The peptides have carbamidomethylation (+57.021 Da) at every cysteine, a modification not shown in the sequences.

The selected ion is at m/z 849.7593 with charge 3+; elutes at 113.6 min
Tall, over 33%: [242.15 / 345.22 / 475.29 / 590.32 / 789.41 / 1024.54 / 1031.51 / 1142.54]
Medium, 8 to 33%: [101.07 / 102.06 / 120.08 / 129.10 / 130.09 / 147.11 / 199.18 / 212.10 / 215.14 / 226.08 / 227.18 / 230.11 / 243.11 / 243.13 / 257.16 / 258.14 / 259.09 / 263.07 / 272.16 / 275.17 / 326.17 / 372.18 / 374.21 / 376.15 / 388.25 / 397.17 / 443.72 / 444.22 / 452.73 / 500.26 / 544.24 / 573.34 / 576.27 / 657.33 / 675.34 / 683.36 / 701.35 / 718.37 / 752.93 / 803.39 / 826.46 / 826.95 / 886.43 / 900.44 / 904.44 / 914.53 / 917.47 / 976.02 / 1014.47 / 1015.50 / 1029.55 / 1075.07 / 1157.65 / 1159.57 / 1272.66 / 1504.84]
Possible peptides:
1. LIM(+15.99)DSVQTLEEIQNQAQDSLQK | near certain, 99%
Elemental formula: C106H179N29O41S
Monoisotopic mass: 2546.2534 Da
Precursor mass error: +1.0 ppm
Cleavages seen: 18 of 21
Taxon: Helicobacter cinaedi
Precursor neutral mass: 2546.256 Da
Stretches of unproven order: D4-S5, L9-E10
Peak identities:
- y9, 1031.51
- y7, 789.41
- y10-NH3, 1142.54
- internal IQ, 242.15
- y4, 475.29
- y5, 590.32
- a2, 199.18
- y10, 1159.57
- y6, 718.37
- internal EE, 259.09
- b8, 904.44
- b8-H2O, 886.43
- y1-H2O, 129.10
- y2-NH3, 258.14
- internal M(+15.99)D, 263.07
- y8-NH3, 900.44
- y12 2+, 701.35
- internal LE, 243.13
- b7, 803.39
- internal TL, 215.14
- y1, 147.11
- b6-H2O, 657.33
- y8, 917.47
- y2, 275.17
- Q immonium, 101.07
- internal QN, 243.11
- internal QT-H2O, 212.10
- b6, 675.34
- internal QT, 230.11
- b5, 576.27
- y9-NH3, 1014.47
- b2, 227.18
- b3, 374.21
- internal IM(+15.99)D, 376.15
- y1-NH3, 130.09
- y3, 388.25
- internal LEE, 372.18
- y2-H2O, 257.16
- E immonium, 102.06
- y11, 1272.66

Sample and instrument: The sample analysed here came from Helicobacter cinaedi CCUG 18818 = ATCC BAA-847. Sample conditions: strain: ATCC BAA-847. Digest: trypsin. Recorded on Q Exactive HF.